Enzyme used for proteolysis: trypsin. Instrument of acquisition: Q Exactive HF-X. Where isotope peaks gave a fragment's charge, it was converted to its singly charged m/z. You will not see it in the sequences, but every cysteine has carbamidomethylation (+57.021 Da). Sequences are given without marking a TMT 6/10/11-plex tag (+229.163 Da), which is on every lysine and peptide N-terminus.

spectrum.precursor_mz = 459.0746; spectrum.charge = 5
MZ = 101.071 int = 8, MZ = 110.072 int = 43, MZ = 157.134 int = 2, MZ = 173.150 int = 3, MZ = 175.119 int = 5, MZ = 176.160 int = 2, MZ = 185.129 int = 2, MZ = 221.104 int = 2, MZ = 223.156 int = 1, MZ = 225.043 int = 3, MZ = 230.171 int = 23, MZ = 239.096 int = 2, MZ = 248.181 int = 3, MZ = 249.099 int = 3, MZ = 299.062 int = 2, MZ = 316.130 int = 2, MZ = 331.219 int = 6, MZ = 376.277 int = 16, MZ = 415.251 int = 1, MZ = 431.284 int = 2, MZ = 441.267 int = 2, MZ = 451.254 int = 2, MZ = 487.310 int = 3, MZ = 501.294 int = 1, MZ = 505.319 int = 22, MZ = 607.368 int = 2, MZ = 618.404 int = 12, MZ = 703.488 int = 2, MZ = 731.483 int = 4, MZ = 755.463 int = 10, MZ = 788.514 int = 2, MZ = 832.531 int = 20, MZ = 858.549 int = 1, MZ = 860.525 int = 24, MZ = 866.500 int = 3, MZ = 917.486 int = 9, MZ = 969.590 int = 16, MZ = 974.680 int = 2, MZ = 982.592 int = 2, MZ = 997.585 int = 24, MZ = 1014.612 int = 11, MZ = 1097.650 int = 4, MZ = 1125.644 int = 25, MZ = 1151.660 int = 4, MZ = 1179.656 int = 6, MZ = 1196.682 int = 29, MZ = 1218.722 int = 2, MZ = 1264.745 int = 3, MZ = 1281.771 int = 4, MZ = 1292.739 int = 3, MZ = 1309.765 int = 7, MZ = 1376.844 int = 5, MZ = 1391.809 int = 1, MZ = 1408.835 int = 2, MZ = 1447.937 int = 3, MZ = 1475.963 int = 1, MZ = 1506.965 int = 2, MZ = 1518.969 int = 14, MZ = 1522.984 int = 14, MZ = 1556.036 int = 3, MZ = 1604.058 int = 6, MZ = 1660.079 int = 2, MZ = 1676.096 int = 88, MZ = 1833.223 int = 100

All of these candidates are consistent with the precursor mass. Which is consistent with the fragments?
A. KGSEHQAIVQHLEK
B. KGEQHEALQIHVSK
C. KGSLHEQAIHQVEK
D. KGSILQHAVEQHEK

KGSEHQAIVQHLEK, candidate A. Looking at matched b and y ions, we get 12 for A, 1 for B, 5 for C and 3 for D.

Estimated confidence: 0.99
Fragment assignments:
y1 376.28
y2 505.32
y3 618.40
y4 755.46
y6 982.59
b3 731.48
b4 860.53
b5 997.59
b6 1125.64
b7 1196.68
b8 1309.77
b9 1408.84
y2-H2O 487.31
y5-NH3 866.50
b7-NH3 1179.66
b8-NH3 1292.74
b9-NH3 1391.81
a3 703.49
a4 832.53
a5 969.59
a6 1097.65
a8 1281.77
immonium Q 101.07
immonium H 110.07
whole tag 230.17